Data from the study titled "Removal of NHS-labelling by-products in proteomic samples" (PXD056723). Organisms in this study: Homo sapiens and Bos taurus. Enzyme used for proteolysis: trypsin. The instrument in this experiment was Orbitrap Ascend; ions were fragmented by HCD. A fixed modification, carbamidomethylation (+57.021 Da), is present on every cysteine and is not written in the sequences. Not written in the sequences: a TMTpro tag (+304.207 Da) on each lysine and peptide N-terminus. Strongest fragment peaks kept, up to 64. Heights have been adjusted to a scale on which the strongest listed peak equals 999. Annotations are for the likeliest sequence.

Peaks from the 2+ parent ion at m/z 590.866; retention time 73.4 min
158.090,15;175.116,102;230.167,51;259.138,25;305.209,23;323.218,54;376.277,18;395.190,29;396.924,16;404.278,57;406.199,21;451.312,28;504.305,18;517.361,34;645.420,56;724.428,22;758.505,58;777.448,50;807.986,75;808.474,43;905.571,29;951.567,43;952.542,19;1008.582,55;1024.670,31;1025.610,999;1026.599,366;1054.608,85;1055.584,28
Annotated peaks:
ion	m/z
y1 +R	175.116
y6	777.448
b1 +V	404.278
b2 +L	517.361
b3 +Q	645.420
b4 +L	758.505
b5 +F	905.571
y1-NH3	158.090
y2-NH3	259.138
y3-NH3	406.199
a1	376.277
tag ion	305.209
Match: VLQLFTR
Confidence: very strong
Bond coverage: 6 of 6; Stretches of unproven order: none